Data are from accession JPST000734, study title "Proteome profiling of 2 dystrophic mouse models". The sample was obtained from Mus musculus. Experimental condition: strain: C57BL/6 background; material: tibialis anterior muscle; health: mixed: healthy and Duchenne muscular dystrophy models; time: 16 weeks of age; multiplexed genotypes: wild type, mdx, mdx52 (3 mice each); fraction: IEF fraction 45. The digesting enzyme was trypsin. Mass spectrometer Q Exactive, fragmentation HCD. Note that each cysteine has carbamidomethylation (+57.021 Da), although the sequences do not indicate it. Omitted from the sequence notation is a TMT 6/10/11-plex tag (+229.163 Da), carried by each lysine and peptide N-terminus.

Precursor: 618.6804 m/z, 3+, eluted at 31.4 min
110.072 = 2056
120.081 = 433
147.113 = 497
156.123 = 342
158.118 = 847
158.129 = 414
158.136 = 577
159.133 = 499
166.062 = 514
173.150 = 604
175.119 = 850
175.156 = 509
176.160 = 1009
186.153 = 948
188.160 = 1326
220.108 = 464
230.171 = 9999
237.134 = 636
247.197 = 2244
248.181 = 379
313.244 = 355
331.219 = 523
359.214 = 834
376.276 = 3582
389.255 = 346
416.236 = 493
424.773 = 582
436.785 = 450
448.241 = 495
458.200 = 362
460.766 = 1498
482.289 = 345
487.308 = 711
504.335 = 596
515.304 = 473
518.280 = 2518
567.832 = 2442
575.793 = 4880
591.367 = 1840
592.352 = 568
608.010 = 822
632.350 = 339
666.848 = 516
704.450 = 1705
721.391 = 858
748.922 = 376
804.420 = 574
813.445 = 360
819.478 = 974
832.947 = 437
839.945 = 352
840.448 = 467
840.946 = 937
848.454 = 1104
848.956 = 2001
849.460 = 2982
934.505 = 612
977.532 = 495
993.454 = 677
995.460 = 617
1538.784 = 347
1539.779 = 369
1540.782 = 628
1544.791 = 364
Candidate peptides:
1. W[Dioxidation]KDDDISQK, probability 90%
Modified residues: dioxidation on W1
Calculated monoisotopic mass: 1853.0139 Da
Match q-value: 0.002
Neutral mass: 1853.019 Da
Peak annotations:
- whole tag, 230.171
- b5(2+), 575.793
- y1, 376.276
- b4(2+), 518.280
- y3, 591.367
- y4, 704.450
- b3(2+), 460.766
- y5, 819.478
- y2-NH3, 487.308
- y6, 934.505
- y2, 504.335
- b7-H2O(2+), 666.848
- b1, 448.241